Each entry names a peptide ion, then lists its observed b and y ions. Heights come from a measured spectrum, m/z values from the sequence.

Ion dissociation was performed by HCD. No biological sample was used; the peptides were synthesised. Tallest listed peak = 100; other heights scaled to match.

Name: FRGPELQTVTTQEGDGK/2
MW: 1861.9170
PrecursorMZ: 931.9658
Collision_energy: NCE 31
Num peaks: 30
147.113 20 y1
204.134 100 y2
304.177 17 b2
319.161 25 y3
376.183 66 y4
465.246 5 b8++
505.225 44 y5
514.780 5 b9++
587.294 27 b5
633.284 14 y6
700.378 15 b6
734.332 28 y7
828.436 32 b7
830.402 4 b15++
835.379 43 y8
858.432 4 y16++
929.484 21 b8
934.448 12 y9
1028.552 45 b9
1035.495 13 y10
1129.600 28 b10
1163.554 7 y11
1230.648 18 b11
1276.638 7 y12
1358.706 25 b12
1487.749 27 b13
1544.770 13 b14
1559.755 6 y15
1659.797 44 b15
1716.819 9 b16

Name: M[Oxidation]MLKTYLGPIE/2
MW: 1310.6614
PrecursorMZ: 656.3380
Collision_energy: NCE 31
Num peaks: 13
148.060 59 y1
261.145 10 y2
279.083 41 b2
358.197 54 y3
392.167 19 b3
415.219 39 y4
477.743 18 b8++
526.269 74 b9++
784.373 15 b6
897.457 33 b7
920.509 15 y8
954.479 100 b8
1033.593 39 y9

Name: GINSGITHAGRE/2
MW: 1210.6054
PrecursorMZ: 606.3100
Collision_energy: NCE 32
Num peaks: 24
148.060 2 y1
171.113 18 b2
285.156 14 b3
304.162 2 y2
335.667 11 y6++
361.183 20 y3
372.188 7 b4
392.209 3 y7++
420.720 12 y8++
429.209 8 b5
432.220 35 y4
464.236 26 y9++
521.257 66 y10++
532.783 5 b11++
542.293 6 b6
569.279 43 y5
577.799 6 y11++
670.327 100 y6
780.400 6 b8
783.411 21 y7
840.432 51 y8
851.437 2 b9
927.464 50 y9
1041.507 48 y10